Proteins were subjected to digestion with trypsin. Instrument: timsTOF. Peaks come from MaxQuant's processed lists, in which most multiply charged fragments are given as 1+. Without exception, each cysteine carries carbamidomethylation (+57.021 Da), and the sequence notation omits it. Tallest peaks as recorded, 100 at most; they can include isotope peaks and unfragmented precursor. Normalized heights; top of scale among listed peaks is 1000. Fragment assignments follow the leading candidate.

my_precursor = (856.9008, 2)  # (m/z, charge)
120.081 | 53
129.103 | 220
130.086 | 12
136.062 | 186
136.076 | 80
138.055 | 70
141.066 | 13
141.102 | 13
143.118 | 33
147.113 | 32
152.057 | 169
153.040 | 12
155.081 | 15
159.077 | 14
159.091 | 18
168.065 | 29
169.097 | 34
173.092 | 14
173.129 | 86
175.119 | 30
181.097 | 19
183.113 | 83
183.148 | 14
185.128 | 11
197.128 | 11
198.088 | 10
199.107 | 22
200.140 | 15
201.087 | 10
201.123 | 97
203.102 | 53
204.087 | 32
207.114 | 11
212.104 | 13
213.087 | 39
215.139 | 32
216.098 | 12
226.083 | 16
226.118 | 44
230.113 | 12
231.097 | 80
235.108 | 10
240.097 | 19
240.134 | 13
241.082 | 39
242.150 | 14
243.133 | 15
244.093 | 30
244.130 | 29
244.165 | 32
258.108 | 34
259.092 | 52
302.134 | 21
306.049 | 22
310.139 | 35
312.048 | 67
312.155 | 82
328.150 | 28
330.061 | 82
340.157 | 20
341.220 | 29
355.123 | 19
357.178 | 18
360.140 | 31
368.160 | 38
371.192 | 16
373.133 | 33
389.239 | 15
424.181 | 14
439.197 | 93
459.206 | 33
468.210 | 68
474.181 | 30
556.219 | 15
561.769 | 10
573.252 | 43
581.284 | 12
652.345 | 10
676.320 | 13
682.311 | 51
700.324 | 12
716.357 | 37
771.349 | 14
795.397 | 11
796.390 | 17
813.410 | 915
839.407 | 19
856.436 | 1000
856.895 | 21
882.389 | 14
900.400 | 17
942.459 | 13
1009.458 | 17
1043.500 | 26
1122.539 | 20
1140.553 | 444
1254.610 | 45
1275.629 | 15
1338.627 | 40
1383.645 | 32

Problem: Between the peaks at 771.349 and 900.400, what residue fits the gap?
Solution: A gap of 129.051 fits glutamine (Q) with deamidation, residue mass 129.043.

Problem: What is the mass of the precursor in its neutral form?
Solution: Neutral mass = 2 × (m/z − 1.00728) = 1711.787 Da.

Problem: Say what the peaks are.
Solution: 716.357 y6, 813.410 y7 +P, 942.459 y8 +Q(deam), 1043.500 y9 +T, 1140.553 y10 +P, 1254.610 y11 +N, 1383.645 y12 +E, 201.123 b2 +VT, 459.206 b4 +EE, 573.252 b5 +N, 771.349 b7 +PT, 900.400 b8 +Q(deam), 795.397 y7-18, 796.390 y7-17, 1122.539 y10-18, 561.769 y10-18^2, 183.113 b2-18, 312.155 b3-18, 556.219 b5-17, 882.389 b8-18, 173.129 a2, 181.097 int. PT-18, 199.107 int. PT, 203.102 int. TE-28, 212.104 int. NP, 213.087 int. TE-18, 216.098 int. EN-28, 226.083 int. EN-18, 231.097 int. TE, 241.082 int. EE-18, 244.093 int. EN, 259.092 int. EE, 310.139 int. PTQ(deam)-18, 328.150 int. PTQ(deam), 355.123 int. EEN-18, 360.140 int. TEE, 373.133 int. EEN, 474.181 int. TEEN, 682.311 int. PPSRED

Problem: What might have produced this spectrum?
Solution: VTEENPTQ(deam)PPSREDL
Chance of being right: 99%

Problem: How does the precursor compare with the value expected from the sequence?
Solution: Error in ppm: -1.8 (calculated m/z 856.9023).

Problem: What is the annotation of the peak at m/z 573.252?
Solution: Assignment for m/z 573.252: b5, i.e. the first 5 residues (VTEEN), charge 1+.

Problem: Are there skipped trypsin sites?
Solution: 1 (after R12).

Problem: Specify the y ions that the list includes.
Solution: y6, y7, y8, y9, y10, y11 and y12.